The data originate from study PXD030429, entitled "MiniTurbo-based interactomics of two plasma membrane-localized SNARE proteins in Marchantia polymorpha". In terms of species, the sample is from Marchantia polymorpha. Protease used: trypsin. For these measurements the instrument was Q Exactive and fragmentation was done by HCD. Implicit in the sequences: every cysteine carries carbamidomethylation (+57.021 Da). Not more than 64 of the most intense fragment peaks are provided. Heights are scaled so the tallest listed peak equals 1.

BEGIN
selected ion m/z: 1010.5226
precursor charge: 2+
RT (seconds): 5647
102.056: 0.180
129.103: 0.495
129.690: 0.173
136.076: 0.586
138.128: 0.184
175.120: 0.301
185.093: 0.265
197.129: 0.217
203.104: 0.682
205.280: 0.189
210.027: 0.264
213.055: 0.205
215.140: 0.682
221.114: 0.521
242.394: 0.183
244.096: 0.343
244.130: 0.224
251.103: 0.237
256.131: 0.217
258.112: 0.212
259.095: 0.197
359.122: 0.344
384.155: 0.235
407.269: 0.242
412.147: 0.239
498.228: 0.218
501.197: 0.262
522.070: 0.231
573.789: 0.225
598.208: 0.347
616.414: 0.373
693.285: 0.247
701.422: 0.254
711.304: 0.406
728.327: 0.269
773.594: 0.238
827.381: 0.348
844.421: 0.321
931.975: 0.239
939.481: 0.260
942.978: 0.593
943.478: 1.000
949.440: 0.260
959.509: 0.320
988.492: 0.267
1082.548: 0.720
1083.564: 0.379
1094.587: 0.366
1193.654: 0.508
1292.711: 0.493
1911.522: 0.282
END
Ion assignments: 221.114 (y2), 1094.587 (y10), 1193.654 (y11), 1292.711 (y12), 244.096 (b3), 359.122 (b4), 501.197 (b6), 728.327 (b8), 827.381 (b9), 1082.548 (b11), 102.056 (y1-H2O), 203.104 (y2-H2O), 412.147 (b5-H2O), 598.208 (b7-NH3), 711.304 (b8-NH3), 256.131 (internal PGT), 258.112 (internal DAA), 136.076 (imm Y)
Best match: AGDDAANLVVRPGTVSYITT
Reliability: 90%
Modifications: none
Formula: C87H142N24O31
Precursor error: +1.7 ppm
Explained intensity: 41%
Bonds covered: 8 of 19
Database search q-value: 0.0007
Measured neutral mass: 2019.031 Da
Termini: one end was not made by the enzyme